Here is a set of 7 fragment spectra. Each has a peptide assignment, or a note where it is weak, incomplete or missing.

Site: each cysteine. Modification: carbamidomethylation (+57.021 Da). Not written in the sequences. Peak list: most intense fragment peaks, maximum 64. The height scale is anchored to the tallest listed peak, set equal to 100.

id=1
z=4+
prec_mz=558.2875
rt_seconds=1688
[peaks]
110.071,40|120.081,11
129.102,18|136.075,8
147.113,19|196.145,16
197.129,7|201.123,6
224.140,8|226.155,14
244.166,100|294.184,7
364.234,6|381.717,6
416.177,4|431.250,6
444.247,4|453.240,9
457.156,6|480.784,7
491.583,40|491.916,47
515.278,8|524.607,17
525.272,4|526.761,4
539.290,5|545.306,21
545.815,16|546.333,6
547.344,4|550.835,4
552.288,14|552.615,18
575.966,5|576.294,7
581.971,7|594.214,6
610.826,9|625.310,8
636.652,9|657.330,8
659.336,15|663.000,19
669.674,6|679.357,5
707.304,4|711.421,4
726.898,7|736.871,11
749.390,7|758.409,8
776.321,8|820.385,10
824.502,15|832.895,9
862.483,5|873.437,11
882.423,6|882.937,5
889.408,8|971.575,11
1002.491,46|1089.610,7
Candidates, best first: no confident match

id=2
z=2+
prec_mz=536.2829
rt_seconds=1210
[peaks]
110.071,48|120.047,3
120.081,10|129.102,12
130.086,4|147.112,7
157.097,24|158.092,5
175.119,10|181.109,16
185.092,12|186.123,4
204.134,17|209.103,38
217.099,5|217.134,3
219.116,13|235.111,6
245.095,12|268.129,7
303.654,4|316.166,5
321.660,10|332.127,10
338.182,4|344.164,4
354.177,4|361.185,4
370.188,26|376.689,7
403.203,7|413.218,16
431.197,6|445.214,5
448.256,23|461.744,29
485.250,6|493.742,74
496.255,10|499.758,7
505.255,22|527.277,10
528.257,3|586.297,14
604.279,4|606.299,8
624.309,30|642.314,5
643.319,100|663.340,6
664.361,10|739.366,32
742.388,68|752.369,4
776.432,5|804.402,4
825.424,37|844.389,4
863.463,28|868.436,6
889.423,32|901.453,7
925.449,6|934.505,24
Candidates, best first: {"HASLTNPFGK": "almost certain, 99%"}
Explained peaks:
110.07 H immonium
120.08 F immonium
129.10 y1-H2O
130.09 y1-NH3
147.11 y1
181.11 a2
186.12 y2-H2O
204.13 y2
209.10 b2
303.65 b6-H2O^2+
361.19 b7^2+
448.26 y4
527.28 p-H2O^2+
606.30 b6-H2O
624.31 b6
663.34 y6
776.43 y7
863.46 y8
868.44 b8
925.45 b9
934.51 y9

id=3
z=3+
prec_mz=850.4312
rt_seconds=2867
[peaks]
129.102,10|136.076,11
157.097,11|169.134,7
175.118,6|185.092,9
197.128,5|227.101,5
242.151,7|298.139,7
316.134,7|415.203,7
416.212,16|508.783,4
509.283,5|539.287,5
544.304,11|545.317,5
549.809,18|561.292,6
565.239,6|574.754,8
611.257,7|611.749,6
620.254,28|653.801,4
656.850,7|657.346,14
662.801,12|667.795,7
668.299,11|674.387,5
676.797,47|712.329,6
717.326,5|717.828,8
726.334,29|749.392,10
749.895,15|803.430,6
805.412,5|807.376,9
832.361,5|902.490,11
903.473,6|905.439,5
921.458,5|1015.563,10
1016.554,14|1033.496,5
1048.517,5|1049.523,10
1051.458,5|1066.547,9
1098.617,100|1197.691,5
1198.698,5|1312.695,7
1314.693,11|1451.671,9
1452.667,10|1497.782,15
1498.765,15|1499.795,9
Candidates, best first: {"KPEDN[+0.9840]HTQCQLVPVVEIGISER": "more likely than not, 65%", "KPEDNHTQ[+0.9840]CQLVPVVEIGISER": "less likely, 10%", "KPEDNHTQCQ[+0.9840]LVPVVEIGISER": "less likely, 10%"}
The peaks do not settle the modification site.
Explained peaks (top candidate):
169.13 VP-CO internal
175.12 y1
197.13 VP internal
227.10 b4-NH3^2+
242.15 QL internal
549.81 y10^2+
561.29 y5
611.26 b10-H2O^2+
611.75 b10-NH3^2+
620.25 b10^2+
657.35 y6-NH3
667.80 b11-H2O^2+
668.30 b11-H2O^2+ M+1
674.39 y6
676.80 b11^2+
717.33 b12-H2O^2+
717.83 b12-NH3^2+
726.33 b12^2+
803.43 y7
902.49 y8
1098.62 y10
1197.69 y11
1198.70 y11 M+1
1451.67 b12
1452.67 b12 M+1

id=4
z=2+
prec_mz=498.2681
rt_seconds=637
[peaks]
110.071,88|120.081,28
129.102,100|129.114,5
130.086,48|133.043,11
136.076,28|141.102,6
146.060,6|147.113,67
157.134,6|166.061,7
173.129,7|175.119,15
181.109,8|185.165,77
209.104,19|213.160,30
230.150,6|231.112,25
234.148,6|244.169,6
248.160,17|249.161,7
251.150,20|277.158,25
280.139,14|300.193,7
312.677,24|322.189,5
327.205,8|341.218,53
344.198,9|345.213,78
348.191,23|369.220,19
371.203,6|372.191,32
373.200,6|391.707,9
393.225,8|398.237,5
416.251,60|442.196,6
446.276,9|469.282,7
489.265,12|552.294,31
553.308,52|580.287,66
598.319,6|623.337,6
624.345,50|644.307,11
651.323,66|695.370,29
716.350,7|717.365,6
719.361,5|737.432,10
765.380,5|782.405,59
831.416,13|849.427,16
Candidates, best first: {"[-18.0106]-EFLAHAPTK": "more likely than not, 75%"}
Explained peaks:
110.07 H immonium
120.08 F immonium
129.10 y1-H2O
130.09 y1-NH3
147.11 y1
181.11 AH-CO internal
209.10 AH internal
230.15 y2-H2O
231.11 a2
248.16 y2
277.16 y5^2+
280.14 AHA internal
312.68 y6^2+
322.19 LAH internal
327.21 y3-H2O
344.20 a3
345.21 y3
369.22 y7^2+
372.19 b3
393.23 LAHA internal
398.24 y4-H2O
416.25 y4
489.27 p-H2O^2+
552.29 a5
553.31 y5
580.29 b5
624.35 y6
651.32 b6
737.43 y7
831.42 b8-H2O
849.43 b8

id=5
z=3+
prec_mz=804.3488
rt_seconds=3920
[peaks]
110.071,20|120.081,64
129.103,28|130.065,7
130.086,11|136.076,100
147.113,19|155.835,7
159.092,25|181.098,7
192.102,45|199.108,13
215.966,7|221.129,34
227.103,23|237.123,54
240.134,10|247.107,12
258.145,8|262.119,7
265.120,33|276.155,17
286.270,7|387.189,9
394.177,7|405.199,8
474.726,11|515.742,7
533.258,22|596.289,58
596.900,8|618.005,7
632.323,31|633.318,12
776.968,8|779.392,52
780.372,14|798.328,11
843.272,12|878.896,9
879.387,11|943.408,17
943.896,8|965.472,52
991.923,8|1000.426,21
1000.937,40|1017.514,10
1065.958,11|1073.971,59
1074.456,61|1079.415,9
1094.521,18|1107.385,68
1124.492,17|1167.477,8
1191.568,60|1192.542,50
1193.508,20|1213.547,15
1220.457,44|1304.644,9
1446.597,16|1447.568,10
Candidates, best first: {"YTFNEDEGELPEWFVQEEK, carrying a sodium ion in place of a proton (+21.982 Da) at an undetermined site": "highly likely, 90%"}
Explained peaks:
120.08 F immonium
129.10 y1-H2O
130.09 y1-NH3
136.08 Y immonium
147.11 y1
159.09 W immonium
199.11 PE-CO internal
227.10 PE internal
237.12 a2
247.11 b2-H2O
258.15 y2-H2O
262.12 FN internal
265.12 b2
276.16 y2
387.19 y3-H2O
394.18 b3-H2O
405.20 y3
474.73 y7-NH3^2+
533.26 y4
596.29 y9^2+
632.32 y5
779.39 y6
878.90 y14^2+
943.41 y15^2+
965.47 y7
991.92 y16-NH3^2+
1000.43 y16^2+
1073.97 y17^2+
1094.52 y8
1107.39 b9
1124.49 y18^2+
1191.57 y9
1220.46 b10
1304.64 y10

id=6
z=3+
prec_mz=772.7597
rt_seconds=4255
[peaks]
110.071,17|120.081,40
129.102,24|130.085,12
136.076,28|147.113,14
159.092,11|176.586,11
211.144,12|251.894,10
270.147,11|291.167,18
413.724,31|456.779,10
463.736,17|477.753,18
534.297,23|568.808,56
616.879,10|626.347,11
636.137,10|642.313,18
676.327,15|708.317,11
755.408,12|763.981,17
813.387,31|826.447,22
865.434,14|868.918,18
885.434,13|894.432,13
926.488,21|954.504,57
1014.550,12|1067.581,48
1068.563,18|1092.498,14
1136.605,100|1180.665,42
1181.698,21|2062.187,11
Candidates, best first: {"RDEQILAQLLPLLHGNVN[+0.9840]GSK": "highly likely, 90%", "RDEQILAQLLPLLHGN[+0.9840]VNGSK": "less likely, 10%"}
The peaks do not settle the modification site.
Explained peaks (top candidate):
110.07 H immonium
129.10 y1-H2O
130.09 y1-NH3
147.11 y1
211.14 LP internal
291.17 y3
413.72 b7^2+
463.74 y9^2+
477.75 b8^2+
534.30 b9^2+
568.81 y11^2+
642.31 b5
676.33 y7
755.41 b6
813.39 y8
826.45 b7
954.50 b8
1014.55 y19-NH3^2+
1067.58 b9
1136.61 y11
1180.67 b10

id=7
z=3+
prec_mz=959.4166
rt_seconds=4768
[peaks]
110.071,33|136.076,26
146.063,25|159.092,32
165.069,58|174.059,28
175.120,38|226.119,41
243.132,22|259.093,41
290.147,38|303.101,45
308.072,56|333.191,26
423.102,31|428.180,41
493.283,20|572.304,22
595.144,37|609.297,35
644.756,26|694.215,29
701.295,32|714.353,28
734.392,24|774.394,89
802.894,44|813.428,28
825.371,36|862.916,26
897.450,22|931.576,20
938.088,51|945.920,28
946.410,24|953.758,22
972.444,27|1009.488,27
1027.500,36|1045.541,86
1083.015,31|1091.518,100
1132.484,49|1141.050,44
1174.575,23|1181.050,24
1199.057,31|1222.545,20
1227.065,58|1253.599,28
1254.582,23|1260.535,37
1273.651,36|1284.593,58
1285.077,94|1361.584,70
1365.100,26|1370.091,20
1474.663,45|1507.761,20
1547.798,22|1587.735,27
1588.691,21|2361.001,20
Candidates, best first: {"M[+15.9949]CDGDVGASLEHLLTQCFSETFGER at M+1": "almost certain, 99%"}
Explained peaks:
110.07 H immonium
175.12 y1
308.07 b2
423.10 b3
595.14 b5
609.30 y5
644.76 b12^2+
694.22 b6
701.30 b13^2+
825.37 y7
862.92 y14^2+
972.44 y8
1027.50 y17^2+
1083.02 y19-NH3^2+
1091.52 y19^2+
1132.48 y9
1141.05 y20^2+
1227.07 y22^2+
1260.54 y10
1284.59 y23^2+
1361.58 y11
1474.66 y12
1587.74 y13

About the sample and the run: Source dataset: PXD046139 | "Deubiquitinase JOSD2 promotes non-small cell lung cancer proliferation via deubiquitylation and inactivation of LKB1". Sample: Homo sapiens. Conditions of this sample: material: cell lysate affinity pull-down. The digest was prepared with trypsin. Run on Q Exactive Plus, fragmented with HCD.